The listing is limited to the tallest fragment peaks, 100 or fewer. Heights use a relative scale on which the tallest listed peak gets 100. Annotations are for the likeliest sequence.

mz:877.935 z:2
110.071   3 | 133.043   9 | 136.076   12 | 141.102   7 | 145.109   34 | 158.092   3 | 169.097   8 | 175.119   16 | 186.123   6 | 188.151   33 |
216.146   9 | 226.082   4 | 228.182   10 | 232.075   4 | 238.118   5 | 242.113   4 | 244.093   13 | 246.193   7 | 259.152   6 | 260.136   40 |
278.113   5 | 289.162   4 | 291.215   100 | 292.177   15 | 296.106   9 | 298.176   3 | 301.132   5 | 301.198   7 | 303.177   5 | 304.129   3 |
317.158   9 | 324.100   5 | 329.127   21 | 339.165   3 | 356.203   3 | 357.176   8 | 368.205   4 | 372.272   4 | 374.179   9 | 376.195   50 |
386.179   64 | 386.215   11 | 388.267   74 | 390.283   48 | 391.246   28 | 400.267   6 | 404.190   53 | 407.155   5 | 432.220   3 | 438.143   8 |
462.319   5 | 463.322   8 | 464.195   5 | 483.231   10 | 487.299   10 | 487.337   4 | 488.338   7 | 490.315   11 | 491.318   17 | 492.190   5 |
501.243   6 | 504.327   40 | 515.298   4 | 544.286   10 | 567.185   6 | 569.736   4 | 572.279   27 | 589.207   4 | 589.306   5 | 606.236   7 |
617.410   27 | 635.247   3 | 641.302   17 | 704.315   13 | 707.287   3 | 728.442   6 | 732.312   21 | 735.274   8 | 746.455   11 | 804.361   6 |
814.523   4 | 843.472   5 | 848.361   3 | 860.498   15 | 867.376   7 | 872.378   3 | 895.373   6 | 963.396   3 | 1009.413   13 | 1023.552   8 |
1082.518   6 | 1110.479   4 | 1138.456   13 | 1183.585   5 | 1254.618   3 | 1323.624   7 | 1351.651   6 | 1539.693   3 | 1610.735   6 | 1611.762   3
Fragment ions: Imm-C(cam) 133.043 | Imm-Y 136.076 | int(PA-CO) 141.102 | whole tag 145.109 | int(PA) 169.097 | int(NE-H2O) 226.082 | int(AC(+57.02)) 232.075 | int(GSP) 242.113 | int(NE) 244.093 | b1 260.136 | int(YN) 278.113 | a2 289.162 | y1 291.215 | int(C(+57.02)Y-CO) 296.106 | b2 317.158 | int(C(+57.02)Y) 324.100 | int(PAC(+57.02)) 329.127 | int(NEL-H2O) 339.165 | int(NEL) 357.176 | y2-H2O 372.272 | a3 376.195 | b3-H2O 386.179 | y2 390.283 | b3 404.190 | int(YNE) 407.155 | int(C(+57.02)YN) 438.143 | b4-H2O 483.231 | y3-NH3 487.299 | int(PAC(+57.02)Y) 492.190 | b4 501.243 | y3 504.327 | a5 544.286 | int(C(+57.02)YNE) 567.185 | b5 572.279 | int(PAC(+57.02)YN) 606.236 | y4 617.410 | a6 704.315 | y5-H2O 728.442 | b6 732.312 | int(PAC(+57.02)YNE) 735.274 | y5 746.455 | y6-NH3 843.472 | y6 860.498 | a7 867.376 | b7 895.373 | b8 1009.413 | y7 1023.552 | b9 1138.456 | y8 1183.585 | y9 1254.618
Sequence: (+144.10)-DGSPAC(+57.02)YNELNVK(+144.10), 99%
Calculated monoisotopic mass: 1753.8549 Da | Intensity explained: 66% | From protein: A disintegrin and metallopeptidase domain 4 (Adam4, Q8CGQ2) | Residues: 538-550 | Taxon: Mus musculus | Precursor neutral mass: 1753.855 Da | Order not shown by the fragments: none

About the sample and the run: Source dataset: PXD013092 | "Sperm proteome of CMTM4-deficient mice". Source species: Mus musculus. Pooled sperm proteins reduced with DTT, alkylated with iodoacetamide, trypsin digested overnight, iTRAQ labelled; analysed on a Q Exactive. Conditions of this sample: material: sperm; itraq mix: Cmtm4 knockout and wild type. Proteins were subjected to digestion with trypsin. For these measurements the instrument was Q Exactive.